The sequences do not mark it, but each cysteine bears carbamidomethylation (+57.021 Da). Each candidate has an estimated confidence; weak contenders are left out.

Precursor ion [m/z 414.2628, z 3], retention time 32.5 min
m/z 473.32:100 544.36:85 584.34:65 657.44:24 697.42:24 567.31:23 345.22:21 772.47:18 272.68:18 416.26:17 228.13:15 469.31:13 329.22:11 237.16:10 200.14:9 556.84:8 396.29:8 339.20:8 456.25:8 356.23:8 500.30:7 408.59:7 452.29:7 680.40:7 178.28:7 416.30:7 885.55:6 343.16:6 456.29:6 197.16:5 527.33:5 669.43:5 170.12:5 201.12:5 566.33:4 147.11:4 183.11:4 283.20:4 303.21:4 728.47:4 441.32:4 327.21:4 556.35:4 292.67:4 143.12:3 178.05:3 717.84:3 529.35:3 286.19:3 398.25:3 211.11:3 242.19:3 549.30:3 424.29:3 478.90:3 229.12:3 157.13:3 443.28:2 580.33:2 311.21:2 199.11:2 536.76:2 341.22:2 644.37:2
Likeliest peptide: KLNLDLAGLRK
Probability: 99%
Runners-up: none in contention
Theoretical neutral mass: 1239.7663 Da
Protein's organism: Homo sapiens
Observed mass: 1239.767 Da
Order taken from the database: none
Peak identities: 147.11 = y1, 200.14 = y3-NH3²⁺, 201.12 = internal LD-CO, 228.13 = internal LN, 229.12 = internal LD, 237.16 = y4²⁺, 242.19 = b2, 272.68 = y5²⁺, 286.19 = y2-NH3, 292.67 = b5²⁺, 303.21 = y2, 327.21 = internal GLR, 329.22 = y6²⁺, 339.20 = b3-NH3, 341.22 = internal LNL, 343.16 = internal NLD, 356.23 = b3, 398.25 = internal AGLR, 408.59 = prec-NH3³⁺, 416.30 = y3, 441.32 = a4, 443.28 = y8²⁺, 452.29 = b4-NH3, 456.25 = internal LNLD, 456.29 = y4-NH3, 469.31 = b4, 473.32 = y4, 500.30 = y9²⁺, 527.33 = y5-NH3, 544.36 = y5, 556.35 = a5, 556.84 = y10²⁺, 566.33 = b5-H2O, 567.31 = b5-NH3, 584.34 = b5, 657.44 = y6, 669.43 = a6, 680.40 = b6-NH3, 697.42 = b6, 772.47 = y7, 885.55 = y8

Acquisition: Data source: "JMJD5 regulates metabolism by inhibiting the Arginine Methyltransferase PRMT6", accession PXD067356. The study covers Homo sapiens and Mus musculus. The sample: genotype: JMJD5 wild type. The digestion used trypsin. Tandem mass spectra were obtained on Orbitrap Fusion Lumos by means of HCD fragmentation.